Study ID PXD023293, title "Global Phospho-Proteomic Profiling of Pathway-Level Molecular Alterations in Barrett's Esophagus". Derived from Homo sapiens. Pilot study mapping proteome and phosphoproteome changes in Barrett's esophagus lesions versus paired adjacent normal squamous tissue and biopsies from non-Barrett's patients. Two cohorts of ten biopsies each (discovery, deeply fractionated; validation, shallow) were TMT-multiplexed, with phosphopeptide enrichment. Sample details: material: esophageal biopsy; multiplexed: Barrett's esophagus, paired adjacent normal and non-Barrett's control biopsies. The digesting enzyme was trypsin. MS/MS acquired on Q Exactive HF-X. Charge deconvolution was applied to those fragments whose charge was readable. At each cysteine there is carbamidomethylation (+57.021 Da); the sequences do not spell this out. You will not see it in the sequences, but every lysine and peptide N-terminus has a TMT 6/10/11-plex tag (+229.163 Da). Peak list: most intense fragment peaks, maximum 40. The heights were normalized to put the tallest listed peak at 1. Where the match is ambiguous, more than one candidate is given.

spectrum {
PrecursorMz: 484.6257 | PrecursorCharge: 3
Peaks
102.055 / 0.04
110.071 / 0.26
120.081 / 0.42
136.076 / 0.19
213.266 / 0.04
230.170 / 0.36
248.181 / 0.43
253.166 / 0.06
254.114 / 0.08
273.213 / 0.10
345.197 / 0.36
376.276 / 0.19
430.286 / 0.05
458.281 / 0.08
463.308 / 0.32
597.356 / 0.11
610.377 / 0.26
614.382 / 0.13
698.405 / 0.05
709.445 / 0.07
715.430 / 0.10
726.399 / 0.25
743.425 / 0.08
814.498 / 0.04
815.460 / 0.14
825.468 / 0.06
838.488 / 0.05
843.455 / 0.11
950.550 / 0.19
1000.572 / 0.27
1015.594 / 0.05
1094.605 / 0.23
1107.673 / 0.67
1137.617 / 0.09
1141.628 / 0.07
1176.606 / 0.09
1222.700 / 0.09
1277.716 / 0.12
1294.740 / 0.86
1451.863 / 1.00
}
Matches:
* DLREVFSK (99%)
Chemical formula: C60[13C]8H112N14[15N]2O18; Matched intensity: 56%; Backbone bonds with an ion: 7 of 7; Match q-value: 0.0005
Labelled peaks: 376.276 y(1) +K | 463.308 y(2) +S | 610.377 y(3) +F | 709.445 y(4) +V | 838.488 y(5) +E | 1107.673 y(7) +LR | 345.197 b(1) +D | 458.281 b(2) +L | 614.382 b(3) +R | 743.425 b(4) +E | 597.356 b(3)-NH3 | 726.399 b(4)-NH3 | 825.468 b(5)-NH3 | 430.286 a(2) | 715.430 a(4) | 1451.863 precursor | 102.055 imm(E) | 120.081 imm(F) | 230.170 whole tag